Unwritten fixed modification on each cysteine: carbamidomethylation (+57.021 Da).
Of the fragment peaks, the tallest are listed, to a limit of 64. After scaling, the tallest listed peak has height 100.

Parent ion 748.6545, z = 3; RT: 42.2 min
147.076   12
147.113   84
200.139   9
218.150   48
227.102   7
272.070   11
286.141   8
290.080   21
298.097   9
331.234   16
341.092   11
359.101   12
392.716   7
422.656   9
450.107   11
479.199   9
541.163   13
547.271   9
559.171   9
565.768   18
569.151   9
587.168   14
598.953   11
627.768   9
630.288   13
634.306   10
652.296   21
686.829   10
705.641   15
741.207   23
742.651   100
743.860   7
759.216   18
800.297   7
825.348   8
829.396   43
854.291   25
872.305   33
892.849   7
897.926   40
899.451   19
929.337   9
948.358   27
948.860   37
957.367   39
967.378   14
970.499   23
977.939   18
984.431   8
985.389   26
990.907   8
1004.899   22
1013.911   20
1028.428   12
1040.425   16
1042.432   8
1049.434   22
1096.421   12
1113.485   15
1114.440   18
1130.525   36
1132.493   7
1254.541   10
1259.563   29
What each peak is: {"147.113": "y1", "218.150": "y2", "331.234": "y3", "392.716": "y7(2+)", "899.451": "y8", "970.499": "y9", "1130.525": "y10", "565.768": "y10(2+)", "1259.563": "y11", "630.288": "y11(2+)", "686.829": "y12(2+)", "829.396": "y15(2+)", "897.926": "y16(2+)", "598.953": "y16(3+)", "977.939": "y17(2+)", "652.296": "y17(3+)", "705.641": "y18(3+)", "290.080": "b2", "450.107": "b3", "587.168": "b4", "759.216": "b6", "872.305": "b7", "985.389": "b8", "1114.440": "b9", "892.849": "b15(2+)", "957.367": "b16(2+)", "1013.911": "b17(2+)", "1049.434": "b18(2+)", "200.139": "y2-H2O", "1113.485": "y10-NH3", "272.070": "b2-H2O", "569.151": "b4-H2O", "741.207": "b6-H2O", "854.291": "b7-H2O", "967.378": "b8-H2O", "1096.421": "b9-H2O", "948.358": "b16-H2O(2+)", "948.860": "b16-NH3(2+)", "1004.899": "b17-H2O(2+)", "1040.425": "b18-H2O(2+)", "559.171": "a4", "742.651": "prec-H2O(3+)", "286.141": "int. GDL", "298.097": "int. CH"}
Likeliest peptide: ECCHGDLLECADD(-18.01)RAELAK (prob. 55%); alternatively ECCHGDLLECADDRAE(-18.01)LAK (prob. 20%); alternatively ECCHGDLLECAD(-18.01)DRAELAK (prob. 10%)
The fragments leave the site open.

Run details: Organism of origin: Mus musculus. Sample details: genotype: wild type; material: platelet releasate; treatment: thrombin 0.5 U/ml; time: 5 min; sex: male. Digest: trypsin. Spectra were recorded on Q Exactive HF using HCD fragmentation.